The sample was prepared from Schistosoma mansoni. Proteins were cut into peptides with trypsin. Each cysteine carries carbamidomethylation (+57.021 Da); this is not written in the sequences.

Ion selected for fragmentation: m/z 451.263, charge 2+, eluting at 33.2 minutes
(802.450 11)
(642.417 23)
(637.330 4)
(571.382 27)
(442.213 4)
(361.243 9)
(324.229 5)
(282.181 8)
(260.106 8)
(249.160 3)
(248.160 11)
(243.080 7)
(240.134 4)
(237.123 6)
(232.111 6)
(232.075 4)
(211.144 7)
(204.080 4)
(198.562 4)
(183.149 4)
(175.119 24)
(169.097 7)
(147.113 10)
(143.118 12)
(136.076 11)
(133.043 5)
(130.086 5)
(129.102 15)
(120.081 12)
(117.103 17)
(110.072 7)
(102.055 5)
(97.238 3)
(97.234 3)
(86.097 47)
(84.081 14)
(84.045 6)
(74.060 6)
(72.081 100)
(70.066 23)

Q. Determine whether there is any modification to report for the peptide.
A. No, nothing to report.

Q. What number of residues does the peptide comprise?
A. It contains 8 residues.

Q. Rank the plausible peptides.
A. {"VCAPIITK": 0.99}

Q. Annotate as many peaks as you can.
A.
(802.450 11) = y_7+
(642.417 23) = y_6+
(637.330 4) = n/a
(571.382 27) = y_5+
(442.213 4) = internal CAPI
(361.243 9) = y_3+
(324.229 5) = internal PII
(282.181 8) = internal API
(260.106 8) = b_2+
(249.160 3) = n/a
(248.160 11) = y_2+
(243.080 7) = n/a
(240.134 4) = n/a
(237.123 6) = n/a
(232.111 6) = a_2+
(232.075 4) = internal CA
(211.144 7) = internal PI
(204.080 4) = internal CA-CO
(198.562 4) = n/a
(183.149 4) = internal PI-CO
(175.119 24) = n/a
(169.097 7) = internal AP
(147.113 10) = y_1+
(143.118 12) = n/a
(136.076 11) = n/a
(133.043 5) = Imm-C(cam)
(130.086 5) = y_1-NH3+
(129.102 15) = y_1-H2O+
(120.081 12) = n/a
(117.103 17) = n/a
(110.072 7) = n/a
(102.055 5) = n/a
(97.238 3) = n/a
(97.234 3) = n/a
(86.097 47) = Imm-L/I
(84.081 14) = Imm-K-NH3
(84.045 6) = n/a
(74.060 6) = Imm-T
(72.081 100) = Imm-V
(70.066 23) = Imm-P

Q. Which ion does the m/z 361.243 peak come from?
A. m/z 361.243 corresponds to y_3+, i.e. the last 3 residues (ITK), charge 1+.

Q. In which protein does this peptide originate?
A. Heat shock 70 kDa protein homolog (P08418), residues 599 to 606; number of other genes with the same peptide: 5.